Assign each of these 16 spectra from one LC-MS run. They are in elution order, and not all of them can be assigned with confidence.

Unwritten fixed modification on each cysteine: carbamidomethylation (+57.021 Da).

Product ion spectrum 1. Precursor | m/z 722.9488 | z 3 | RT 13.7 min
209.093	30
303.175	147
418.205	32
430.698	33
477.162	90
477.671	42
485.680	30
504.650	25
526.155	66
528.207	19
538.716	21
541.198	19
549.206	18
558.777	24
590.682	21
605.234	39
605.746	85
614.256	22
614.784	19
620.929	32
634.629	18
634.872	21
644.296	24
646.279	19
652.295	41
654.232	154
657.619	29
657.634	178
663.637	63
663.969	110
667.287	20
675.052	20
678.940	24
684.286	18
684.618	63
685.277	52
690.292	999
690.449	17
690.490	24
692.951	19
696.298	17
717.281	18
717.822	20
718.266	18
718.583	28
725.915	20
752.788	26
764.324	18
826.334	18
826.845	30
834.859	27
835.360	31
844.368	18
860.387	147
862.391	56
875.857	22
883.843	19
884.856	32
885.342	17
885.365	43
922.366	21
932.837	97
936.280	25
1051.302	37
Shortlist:
- S[Phospho]RS[Phospho]CREDQKPVMDDQR (0.90)
Bond coverage: 7 of 15 | Residues the ladder does not order: S3-E6, Q8-K9, P10-D13, Q15-R16
Explained peaks: {"prec-H3PO4^3": 690.292, "b(9)^2": 654.232, "y(2)": 303.175, "y(7)": 860.387, "b(14)^2": 932.837, "b(7)-H3PO4^2": 477.162, "b(7)^2": 526.155, "b(9)-H3PO4^2": 605.234, "b(7)": 1051.302, "y(7)^2": 430.698, "y(3)": 418.205, "b(6)": 936.280, "y(9)^2": 558.777, "y(14)^2": 922.366, "y(15)^3": 667.287, "b(14)-H3PO4^2": 883.843, "b(8)-H3PO4^2": 541.198, "b(13)-H3PO4^2": 826.334, "prec-NH3^3": 717.281}

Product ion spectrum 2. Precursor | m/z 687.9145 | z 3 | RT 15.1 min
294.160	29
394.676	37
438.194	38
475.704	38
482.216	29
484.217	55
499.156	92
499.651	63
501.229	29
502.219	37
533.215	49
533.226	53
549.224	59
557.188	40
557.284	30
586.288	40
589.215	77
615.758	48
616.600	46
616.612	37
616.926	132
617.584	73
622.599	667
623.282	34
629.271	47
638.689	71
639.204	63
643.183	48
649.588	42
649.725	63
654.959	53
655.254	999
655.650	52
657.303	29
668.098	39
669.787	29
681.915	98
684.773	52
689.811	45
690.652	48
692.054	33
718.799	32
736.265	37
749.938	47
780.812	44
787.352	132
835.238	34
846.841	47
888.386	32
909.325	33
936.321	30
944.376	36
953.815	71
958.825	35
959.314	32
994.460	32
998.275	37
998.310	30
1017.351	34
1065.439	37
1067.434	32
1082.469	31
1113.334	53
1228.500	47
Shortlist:
- RHQYSDYDYHS[Phospho]S[Phospho]SEK (0.45)
- RHQYSDYDYHS[Phospho]SS[Phospho]EK (0.25)
- RHQYSDYDYHSS[Phospho]S[Phospho]EK (0.15)
These differ only in where the modification sits.
Explained peaks for the first candidate: {"prec-H3PO4^3": 655.254, "b(6)": 787.352, "prec-H2O^3": 681.915, "y(7)^2": 499.156, "y(9)-H3PO4^2": 589.215, "b(8)^2": 533.226, "b(9)": 1228.500, "int DYDY": 557.188, "b(7)^2": 475.704, "y(6)-H3PO4": 736.265, "b(8)": 1065.439, "b(14)-H3PO4^2": 909.325}

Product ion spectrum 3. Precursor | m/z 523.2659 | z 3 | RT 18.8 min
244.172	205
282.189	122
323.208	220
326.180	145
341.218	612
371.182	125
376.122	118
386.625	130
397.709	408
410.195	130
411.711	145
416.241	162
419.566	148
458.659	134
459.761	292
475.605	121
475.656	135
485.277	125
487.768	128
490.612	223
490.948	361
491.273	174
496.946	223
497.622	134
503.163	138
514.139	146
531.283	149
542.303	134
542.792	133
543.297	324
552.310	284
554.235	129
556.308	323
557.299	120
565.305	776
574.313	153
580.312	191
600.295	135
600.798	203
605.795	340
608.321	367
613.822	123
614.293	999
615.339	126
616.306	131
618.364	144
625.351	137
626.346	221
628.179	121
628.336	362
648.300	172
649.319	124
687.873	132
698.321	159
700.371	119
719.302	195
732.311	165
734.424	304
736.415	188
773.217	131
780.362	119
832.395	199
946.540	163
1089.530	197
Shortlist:
- GRPPAEKLS[Phospho]PNPPK (0.90)
Bond coverage: 6 of 13 | Residues the ladder does not order: G1-A5, P10-N11, P12-K14
Explained peaks: {"b(11)^2": 614.293, "b(11)-H3PO4^2": 565.305, "y(3)": 341.218, "b(6)": 608.321, "prec-H3PO4^3 13C": 490.948, "b(11)-NH3^2": 605.795, "y(7)-H3PO4": 734.424, "b(9)-H3PO4^2": 459.761, "y(5)": 552.310, "prec-H3PO4^3": 490.612, "y(3)-H2O": 323.208, "y(7)": 832.395, "y(9)": 1089.530, "y(6)": 719.302, "b(7)": 736.415, "b(8)-H2O^2": 416.241}

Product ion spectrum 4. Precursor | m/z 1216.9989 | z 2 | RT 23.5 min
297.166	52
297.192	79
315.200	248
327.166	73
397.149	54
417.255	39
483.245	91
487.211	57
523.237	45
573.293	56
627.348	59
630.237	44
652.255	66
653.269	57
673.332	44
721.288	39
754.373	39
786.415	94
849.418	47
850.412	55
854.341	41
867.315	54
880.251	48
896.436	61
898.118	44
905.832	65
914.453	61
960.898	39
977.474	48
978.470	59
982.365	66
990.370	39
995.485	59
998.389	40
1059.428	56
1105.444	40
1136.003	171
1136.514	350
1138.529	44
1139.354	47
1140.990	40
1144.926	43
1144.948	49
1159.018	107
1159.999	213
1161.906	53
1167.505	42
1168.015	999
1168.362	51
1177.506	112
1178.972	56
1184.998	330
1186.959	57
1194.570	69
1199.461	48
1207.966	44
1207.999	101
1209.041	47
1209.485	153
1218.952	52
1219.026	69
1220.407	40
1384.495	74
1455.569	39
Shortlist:
- RAS[Phospho]WASENGETDAEGTQM[Oxidation]TPAK (0.90)
Bond coverage: 6 of 21 | Residues the ladder does not order: R1-A5, S6-N8, G9-D12, G15-T19, P20-K22
Explained peaks: {"prec-H3PO4^2": 1168.015, "prec-CH4SO^2": 1184.998, "y(3)": 315.200, "prec-H2O^2": 1207.999, "b(4)-H3PO4": 483.245, "y(3)-H2O": 297.192, "b(12)": 1384.495, "b(5)": 652.255, "b(8)": 982.365, "y(9)-CH4SO": 914.453, "y(9)": 978.470, "b(20)-H3PO4^2": 1059.428, "b(3)-H3PO4": 297.166, "y(8)": 849.418, "y(6)-H2O": 673.332, "b(13)": 1455.569, "b(6)-H2O": 721.288}

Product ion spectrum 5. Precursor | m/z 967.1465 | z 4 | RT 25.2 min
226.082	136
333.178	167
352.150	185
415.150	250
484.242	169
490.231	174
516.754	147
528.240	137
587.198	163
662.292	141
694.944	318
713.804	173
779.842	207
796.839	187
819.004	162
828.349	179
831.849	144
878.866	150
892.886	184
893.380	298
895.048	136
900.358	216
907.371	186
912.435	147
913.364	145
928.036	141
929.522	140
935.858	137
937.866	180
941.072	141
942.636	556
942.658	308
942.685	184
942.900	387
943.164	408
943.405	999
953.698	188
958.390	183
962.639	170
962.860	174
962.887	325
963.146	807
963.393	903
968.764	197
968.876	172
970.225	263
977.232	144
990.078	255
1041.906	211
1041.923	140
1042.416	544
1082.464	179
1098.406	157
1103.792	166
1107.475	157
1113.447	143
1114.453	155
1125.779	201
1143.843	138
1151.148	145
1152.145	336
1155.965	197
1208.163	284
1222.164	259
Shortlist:
- NEGNLENEGKPEDEVEPDDEGKS[Phospho]DEEEKPDVEGK (0.60)
Explained peaks: {"prec-NH3^4 13C2": 963.393, "prec-NH3^4 13C": 963.146, "prec-NH3^4": 962.887, "y(18)^3": 694.944, "prec-H3PO4^4": 942.658, "y(32)^3": 1208.163, "b(4)": 415.150, "b(8)": 900.358, "y(20)^2": 1155.965, "b(13)^2": 713.804, "prec-H2O^4": 962.639, "y(3)": 333.178, "y(30)^3": 1151.148, "y(29)^3": 1113.447, "y(18)^2": 1041.923, "b(5)": 528.240, "y(16)^2": 935.858, "b(2)-H2O": 226.082}

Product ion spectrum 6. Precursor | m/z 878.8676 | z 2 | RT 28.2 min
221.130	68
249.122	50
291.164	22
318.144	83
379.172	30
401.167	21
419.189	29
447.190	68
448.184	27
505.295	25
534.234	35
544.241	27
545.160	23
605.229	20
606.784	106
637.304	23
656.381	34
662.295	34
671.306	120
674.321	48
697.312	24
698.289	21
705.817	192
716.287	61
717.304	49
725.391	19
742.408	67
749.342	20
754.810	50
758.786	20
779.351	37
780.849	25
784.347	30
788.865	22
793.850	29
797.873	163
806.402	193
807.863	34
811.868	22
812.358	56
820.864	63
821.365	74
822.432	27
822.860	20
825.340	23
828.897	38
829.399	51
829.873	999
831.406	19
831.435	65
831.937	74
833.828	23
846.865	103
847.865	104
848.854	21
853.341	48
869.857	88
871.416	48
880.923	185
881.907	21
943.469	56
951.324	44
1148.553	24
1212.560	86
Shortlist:
- TFS[Phospho]EPGDHPGM[Oxidation]LTSGK (0.99)
Bond coverage: 7 of 15 | Residues the ladder does not order: T1-F2, P5-D7, P9-M11, L12-T13, S14-K16
Explained peaks: {"prec-H3PO4^2": 829.873, "y(8)": 806.402, "y(14)-H3PO4^2": 705.817, "y(13)^2": 671.306, "y(12)^2": 606.784, "prec-CH4SO^2": 846.865, "prec-H2O^2": 869.857, "y(12)": 1212.560, "b(3)-H3PO4": 318.144, "b(4)-H3PO4": 447.190, "a(2)": 221.130, "y(8)-CH4SO": 742.408, "b(7)-H3PO4": 716.287, "y(9)": 943.469, "b(2)": 249.122, "y(14)^2": 754.810, "b(8)-H3PO4": 853.341, "b(8)": 951.324, "y(15)-H3PO4^2": 779.351, "y(13)-H2O^2": 662.295, "b(5)-H3PO4": 544.241, "y(5)": 505.295, "b(4)": 545.160, "y(3)": 291.164}

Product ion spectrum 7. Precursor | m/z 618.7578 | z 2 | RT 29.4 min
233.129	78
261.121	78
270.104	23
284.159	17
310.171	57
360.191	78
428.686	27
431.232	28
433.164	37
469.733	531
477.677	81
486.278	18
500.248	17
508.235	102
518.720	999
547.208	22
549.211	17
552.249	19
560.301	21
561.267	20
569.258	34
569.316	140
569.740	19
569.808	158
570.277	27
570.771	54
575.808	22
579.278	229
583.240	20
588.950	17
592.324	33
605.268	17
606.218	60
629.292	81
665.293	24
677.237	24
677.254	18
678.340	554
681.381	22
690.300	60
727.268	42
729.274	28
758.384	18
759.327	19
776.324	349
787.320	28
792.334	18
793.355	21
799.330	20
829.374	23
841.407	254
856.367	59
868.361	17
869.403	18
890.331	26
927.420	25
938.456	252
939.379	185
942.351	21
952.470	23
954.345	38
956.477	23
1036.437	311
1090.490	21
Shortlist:
- AEPYVAS[Phospho]EYK (0.99)
Bond coverage: 7 of 9 | Residues the ladder does not order: S7-E8, Y9-K10
Explained peaks: {"y(8)^2": 518.720, "y(6)-H3PO4": 678.340, "y(8)-H3PO4^2": 469.733, "y(6)": 776.324, "y(8)": 1036.437, "y(7)-H3PO4": 841.407, "y(8)-H3PO4": 938.456, "y(5)-H3PO4": 579.278, "y(7)": 939.379, "y(4)-H3PO4": 508.235, "int PY": 261.121, "int PYV": 360.191, "int PY-CO": 233.129, "y(4)": 606.218, "y(2)": 310.171, "int PYVAS[Phospho]E": 727.268, "b(8)-H3PO4": 829.374, "y(9)^2": 583.240, "y(5)": 677.254}

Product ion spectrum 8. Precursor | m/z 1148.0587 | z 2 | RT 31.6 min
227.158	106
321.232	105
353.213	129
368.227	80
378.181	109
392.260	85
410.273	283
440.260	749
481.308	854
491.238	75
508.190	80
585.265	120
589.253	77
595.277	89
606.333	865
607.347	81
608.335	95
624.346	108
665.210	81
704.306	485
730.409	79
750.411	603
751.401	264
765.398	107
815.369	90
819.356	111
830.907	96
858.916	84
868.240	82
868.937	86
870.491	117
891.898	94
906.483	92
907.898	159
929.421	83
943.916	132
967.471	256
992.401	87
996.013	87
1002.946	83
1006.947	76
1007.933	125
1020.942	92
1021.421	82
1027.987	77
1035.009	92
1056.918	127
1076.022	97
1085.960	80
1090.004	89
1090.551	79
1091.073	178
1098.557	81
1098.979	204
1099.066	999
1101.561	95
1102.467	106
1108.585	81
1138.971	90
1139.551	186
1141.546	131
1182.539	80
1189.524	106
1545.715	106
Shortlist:
- KPLAAPGDGEGLGQTAQPS[Phospho]PPAR (0.90)
Bond coverage: 6 of 22 | Residues the ladder does not order: K1-A4, P6-D8, G9-L12, G13-Q17, P18-S19, P20-R23
Explained peaks: {"prec-H3PO4^2": 1099.066, "y(6)-H3PO4": 606.333, "b(5)": 481.308, "y(4)": 440.260, "b(8)": 750.411, "y(6)": 704.306, "b(4)": 410.273, "prec-NH3^2": 1139.551, "y(18)^2": 907.898, "int PLAA": 353.213, "y(11)": 1189.524, "y(15)": 1545.715, "b(3)-H2O": 321.232, "y(9)-H3PO4": 906.483, "y(22)-H3PO4^2": 1035.009, "y(11)^2": 595.277, "b(4)-H2O": 392.260, "y(18)-H3PO4^2": 858.916, "y(5)-H2O": 589.253}

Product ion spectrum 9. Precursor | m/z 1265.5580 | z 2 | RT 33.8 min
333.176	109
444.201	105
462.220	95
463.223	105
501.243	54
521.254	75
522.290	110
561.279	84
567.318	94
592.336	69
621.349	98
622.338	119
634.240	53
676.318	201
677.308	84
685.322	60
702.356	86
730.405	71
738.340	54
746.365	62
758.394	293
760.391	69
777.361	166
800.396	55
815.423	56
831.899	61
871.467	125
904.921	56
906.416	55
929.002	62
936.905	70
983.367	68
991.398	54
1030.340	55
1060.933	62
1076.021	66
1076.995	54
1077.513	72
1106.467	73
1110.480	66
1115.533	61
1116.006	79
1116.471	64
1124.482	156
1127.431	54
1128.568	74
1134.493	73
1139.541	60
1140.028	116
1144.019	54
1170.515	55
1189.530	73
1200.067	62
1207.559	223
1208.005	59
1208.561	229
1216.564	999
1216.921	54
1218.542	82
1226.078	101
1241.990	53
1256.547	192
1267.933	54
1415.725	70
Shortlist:
- GPGAPGLAHLQES[Phospho]QAGSDTDVEEGK (0.55)
- GPGAPGLAHLQESQAGS[Phospho]DTDVEEGK (0.35)
These differ only in where the modification sits.
Explained peaks for the first candidate: {"prec-H3PO4^2": 1216.564, "b(9)": 758.394, "y(6)": 676.318, "prec-H2O^2": 1256.547, "y(7)": 777.361, "y(21)^2": 1124.482, "b(10)": 871.467, "y(3)": 333.176, "y(4)-H2O": 444.201, "y(4)": 462.220, "y(5)": 561.279, "b(12)": 1128.568, "y(23)-H3PO4^2": 1139.541, "y(17)-H3PO4^2": 906.416}

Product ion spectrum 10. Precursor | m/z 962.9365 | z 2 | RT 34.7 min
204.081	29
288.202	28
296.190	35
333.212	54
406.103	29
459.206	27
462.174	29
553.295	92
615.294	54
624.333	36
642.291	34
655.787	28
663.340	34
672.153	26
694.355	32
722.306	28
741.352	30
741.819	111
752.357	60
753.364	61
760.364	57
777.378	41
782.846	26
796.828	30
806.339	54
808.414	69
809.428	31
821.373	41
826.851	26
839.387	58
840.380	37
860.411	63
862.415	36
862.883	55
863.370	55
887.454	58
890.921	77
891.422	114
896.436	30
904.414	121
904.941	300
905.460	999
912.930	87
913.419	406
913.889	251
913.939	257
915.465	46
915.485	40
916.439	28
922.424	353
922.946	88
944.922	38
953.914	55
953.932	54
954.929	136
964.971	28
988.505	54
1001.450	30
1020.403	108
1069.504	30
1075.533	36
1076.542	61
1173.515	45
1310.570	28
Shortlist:
- LSLEGDHST[Phospho]PPSAYGSVK (0.98)
Bond coverage: 11 of 17 | Residues the ladder does not order: L1-S2, G5-D6, P11-S12, Y14-G15, S16-K18
Explained peaks: {"y(9)": 905.460, "b(9)-H3PO4": 922.424, "prec-H3PO4^2": 913.939, "y(14)^2": 741.819, "b(9)": 1020.403, "y(5)": 553.295, "y(8)": 808.414, "b(7)": 752.357, "b(8)": 839.387, "y(9)-H2O": 887.454, "y(16)^2": 862.883, "b(6)": 615.294, "y(10)-H3PO4": 988.505, "y(3)": 333.212, "y(15)^2": 806.339, "prec-H2O^2": 953.932, "y(11)": 1173.515, "b(8)-H2O": 821.373, "y(6)": 624.333, "y(11)-H3PO4": 1075.533, "b(15)^2": 796.828, "y(12)^2": 655.787, "y(12)": 1310.570}

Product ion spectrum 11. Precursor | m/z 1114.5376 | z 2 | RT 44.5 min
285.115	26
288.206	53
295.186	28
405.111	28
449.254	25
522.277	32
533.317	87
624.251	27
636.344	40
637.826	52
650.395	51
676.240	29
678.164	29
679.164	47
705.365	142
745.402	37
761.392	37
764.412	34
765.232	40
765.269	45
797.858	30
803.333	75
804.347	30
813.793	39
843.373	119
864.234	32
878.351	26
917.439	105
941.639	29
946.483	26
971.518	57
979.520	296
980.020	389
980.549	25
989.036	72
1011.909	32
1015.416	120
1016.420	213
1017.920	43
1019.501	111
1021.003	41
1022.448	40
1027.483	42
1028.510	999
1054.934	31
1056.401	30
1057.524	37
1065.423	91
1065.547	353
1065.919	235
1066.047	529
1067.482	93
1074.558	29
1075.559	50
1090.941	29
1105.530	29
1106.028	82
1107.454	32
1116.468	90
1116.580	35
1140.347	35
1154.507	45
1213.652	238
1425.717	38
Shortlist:
- GDPPRLS[Phospho]PDPVAGSAVSQELR (0.90)
Bond coverage: 8 of 20 | Residues the ladder does not order: G1-D2, P3-L6, P8-D9, V11-A12, G13-E19
Explained peaks: {"y(19)^2": 1028.510, "prec-H3PO4^2 13C": 1066.047, "y(19)-H3PO4^2 13C": 980.020, "prec-H3PO4^2": 1065.547, "y(19)-H3PO4^2": 979.520, "y(12)": 1213.652, "b(7)-H3PO4": 705.365, "b(9)": 1015.416, "y(19)-H2O^2": 1019.501, "b(9)-H3PO4": 917.439, "prec-NH3^2": 1106.028, "b(7)": 803.333, "y(2)": 288.206, "b(20)^2": 1027.483, "b(6)": 636.344, "y(14)": 1425.717, "y(11)": 1116.580, "prec-H2O^2": 1105.530, "y(9)": 946.483}

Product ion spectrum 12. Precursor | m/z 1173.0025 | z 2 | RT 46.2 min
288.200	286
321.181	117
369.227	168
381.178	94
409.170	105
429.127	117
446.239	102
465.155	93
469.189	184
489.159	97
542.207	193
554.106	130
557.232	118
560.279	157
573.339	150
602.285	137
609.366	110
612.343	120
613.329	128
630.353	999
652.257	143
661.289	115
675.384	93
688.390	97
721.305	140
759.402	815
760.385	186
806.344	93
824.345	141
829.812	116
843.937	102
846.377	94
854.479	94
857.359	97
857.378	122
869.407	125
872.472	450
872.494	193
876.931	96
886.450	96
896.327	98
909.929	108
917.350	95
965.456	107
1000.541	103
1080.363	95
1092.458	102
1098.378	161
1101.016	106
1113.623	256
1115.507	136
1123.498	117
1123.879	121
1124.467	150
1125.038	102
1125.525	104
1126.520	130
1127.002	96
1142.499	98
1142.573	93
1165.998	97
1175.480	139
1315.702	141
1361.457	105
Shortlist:
- ELDDSSSES[Phospho]SDLQLEGPSTLR (0.25)
- ELDDS[Phospho]SSESSDLQLEGPSTLR (0.25)
- ELDDSSS[Phospho]ESSDLQLEGPSTLR (0.20)
- ELDDSS[Phospho]SESSDLQLEGPSTLR (0.15)
These differ only in where the modification sits.
Explained peaks for the first candidate: {"y(6)": 630.353, "y(7)": 759.402, "y(2)": 288.200, "y(10)": 1113.623, "y(8)": 872.494, "b(5)-H2O": 542.207, "y(5)": 573.339, "y(12)": 1315.702, "y(6)-NH3": 613.329, "y(6)-H2O": 612.343, "y(9)": 1000.541, "y(8)-H2O": 854.479}

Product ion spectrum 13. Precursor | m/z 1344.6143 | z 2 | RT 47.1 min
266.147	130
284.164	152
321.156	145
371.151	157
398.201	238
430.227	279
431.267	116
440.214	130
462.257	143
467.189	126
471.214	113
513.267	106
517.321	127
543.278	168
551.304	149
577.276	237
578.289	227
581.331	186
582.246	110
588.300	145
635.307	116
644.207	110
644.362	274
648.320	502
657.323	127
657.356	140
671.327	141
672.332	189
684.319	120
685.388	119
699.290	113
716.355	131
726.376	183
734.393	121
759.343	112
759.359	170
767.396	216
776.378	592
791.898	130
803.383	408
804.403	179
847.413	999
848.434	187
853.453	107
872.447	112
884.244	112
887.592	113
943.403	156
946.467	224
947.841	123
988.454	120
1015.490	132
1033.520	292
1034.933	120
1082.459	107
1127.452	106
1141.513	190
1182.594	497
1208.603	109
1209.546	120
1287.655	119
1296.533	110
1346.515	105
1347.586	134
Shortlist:
- IQTSLTSASLGS[Phospho]ADENSVAQADDSLK (0.60)
- IQTSLTSAS[Phospho]LGSADENSVAQADDSLK (0.15)
- IQTSLTSASLGSADENS[Phospho]VAQADDSLK (0.10)
- IQTSLTS[Phospho]ASLGSADENSVAQADDSLK (0.05)
These differ only in where the modification sits.
Explained peaks for the first candidate: {"y(8)": 847.413, "y(7)": 776.378, "y(6)": 648.320, "y(10)": 1033.520, "b(4)": 430.227, "b(6)": 644.362, "y(5)": 577.276, "y(9)": 946.467, "y(7)-NH3": 759.359, "y(4)": 462.257, "y(10)-H2O": 1015.490, "b(12)-NH3": 1209.546, "b(9)-NH3": 872.447}

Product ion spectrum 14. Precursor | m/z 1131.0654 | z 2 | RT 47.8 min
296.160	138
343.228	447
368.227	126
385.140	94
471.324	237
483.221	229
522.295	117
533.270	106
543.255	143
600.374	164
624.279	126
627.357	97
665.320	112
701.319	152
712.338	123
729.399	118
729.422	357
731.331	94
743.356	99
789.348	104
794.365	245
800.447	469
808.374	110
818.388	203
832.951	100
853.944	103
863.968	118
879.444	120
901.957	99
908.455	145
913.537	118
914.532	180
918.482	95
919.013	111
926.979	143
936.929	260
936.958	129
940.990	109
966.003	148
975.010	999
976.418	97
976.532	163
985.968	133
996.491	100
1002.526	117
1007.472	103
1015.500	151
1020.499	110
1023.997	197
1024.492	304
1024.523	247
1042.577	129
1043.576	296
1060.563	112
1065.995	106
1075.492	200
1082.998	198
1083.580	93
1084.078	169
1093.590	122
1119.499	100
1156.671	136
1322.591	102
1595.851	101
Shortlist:
- TLPQQES[Phospho]LEIELAEEKPVK (0.99)
Bond coverage: 8 of 18 | Residues the ladder does not order: T1-L2, P3-I10, P17-K19
Explained peaks: {"y(17)-H3PO4^2": 975.010, "y(7)": 800.447, "y(3)": 343.228, "y(6)": 729.422, "y(17)^2 13C": 1024.492, "y(4)": 471.324, "int PQQE": 483.221, "y(17)^2": 1023.997, "y(5)": 600.374, "y(17)-NH3^2": 1015.500, "y(9)": 1042.577, "b(8)-H3PO4": 879.444, "y(8)": 913.537, "y(14)-H3PO4": 1595.851}

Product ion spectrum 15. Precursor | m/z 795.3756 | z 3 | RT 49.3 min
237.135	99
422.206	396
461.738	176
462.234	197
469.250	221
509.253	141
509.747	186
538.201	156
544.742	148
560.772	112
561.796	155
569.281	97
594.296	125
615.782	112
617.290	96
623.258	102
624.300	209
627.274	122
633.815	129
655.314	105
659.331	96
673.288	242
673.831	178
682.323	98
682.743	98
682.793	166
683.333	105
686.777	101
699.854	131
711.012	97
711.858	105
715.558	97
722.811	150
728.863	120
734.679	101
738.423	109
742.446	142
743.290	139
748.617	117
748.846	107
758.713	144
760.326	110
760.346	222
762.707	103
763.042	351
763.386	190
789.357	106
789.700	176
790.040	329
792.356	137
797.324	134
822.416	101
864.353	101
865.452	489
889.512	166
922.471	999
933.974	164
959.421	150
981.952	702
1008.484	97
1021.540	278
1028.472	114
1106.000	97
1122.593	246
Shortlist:
- GQHVPGS[Phospho]PFQFTVGPLGEGGAHK (0.90)
Bond coverage: 8 of 22 | Residues the ladder does not order: G1-V4, P5-S7, P8-F11, P15-L16, G17-E18, G19-K23
Explained peaks: {"y(10)": 922.471, "y(19)^2": 981.952, "y(9)": 865.452, "b(4)": 422.206, "prec-NH3^3 13C": 790.040, "y(11)": 1021.540, "y(12)": 1122.593, "b(12)-H2O^2": 673.288, "b(14)^2": 760.346, "y(5)": 469.250, "y(10)^2": 461.738, "prec-NH3^3": 789.700, "y(12)^2": 561.796, "b(13)-H2O^2": 722.811, "b(10)-H3PO4^2": 509.253, "b(7)": 743.290, "y(7)": 655.314, "prec-H3PO4^3": 762.707, "b(11)-NH3^2": 623.258, "int HV": 237.135}

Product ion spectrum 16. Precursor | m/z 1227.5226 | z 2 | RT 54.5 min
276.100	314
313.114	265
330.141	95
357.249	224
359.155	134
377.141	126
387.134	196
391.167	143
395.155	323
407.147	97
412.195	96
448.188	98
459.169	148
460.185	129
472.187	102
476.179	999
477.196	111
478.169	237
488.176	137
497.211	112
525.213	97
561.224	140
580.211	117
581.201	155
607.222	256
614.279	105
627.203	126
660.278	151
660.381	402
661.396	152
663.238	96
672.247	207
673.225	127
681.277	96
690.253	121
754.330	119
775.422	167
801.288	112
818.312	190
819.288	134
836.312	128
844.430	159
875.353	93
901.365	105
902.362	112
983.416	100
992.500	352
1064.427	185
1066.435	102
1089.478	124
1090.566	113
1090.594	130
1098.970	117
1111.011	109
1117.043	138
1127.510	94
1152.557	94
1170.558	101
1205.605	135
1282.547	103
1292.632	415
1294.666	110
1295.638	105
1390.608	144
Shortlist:
- M[Oxidation]QEAMTQEVSDVFS[Phospho]DTTTPIK (0.85)
- M[Oxidation]QEAMTQEVSDVFSDTTT[Phospho]PIK (0.05)
These differ only in where the modification sits.
Bond coverage: 9 of 20 | Residues the ladder does not order: M1-Q2, E3-A4, T6-Q7, E8-V9, S10-V12, F13-S14, P19-K21
Explained peaks for the first candidate: {"b(4)": 476.179, "y(12)-H3PO4": 1292.632, "y(6)": 660.381, "b(2)": 276.100, "b(5)": 607.222, "y(3)": 357.249, "b(3)-H2O": 387.134, "b(7)-H2O": 818.312, "b(9)": 1064.427, "y(7)": 775.422, "y(8)-H3PO4": 844.430, "y(12)": 1390.608, "y(11)-H3PO4": 1205.605, "int TQE": 359.155, "b(7)-NH3": 819.288, "int QEAM": 460.185, "b(7)": 836.312, "y(9)": 1089.478, "b(6)-H2O": 690.253, "y(10)-H3PO4": 1090.566, "b(8)-CH4SO 13C": 902.362, "b(8)-CH4SO": 901.365, "y(10)-H2O": 1170.558}

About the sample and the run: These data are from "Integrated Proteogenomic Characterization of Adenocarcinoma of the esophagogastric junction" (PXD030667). Source organism: Homo sapiens. Tissue ground in liquid nitrogen, Triton X-100 lysis, TCA precipitation, trypsin digestion; IMAC phosphopeptide enrichment for phosphoproteome; nanoElute nanoLC on 25 cm C18 column, timsTOF Pro in PASEF mode. Proteolysis: trypsin.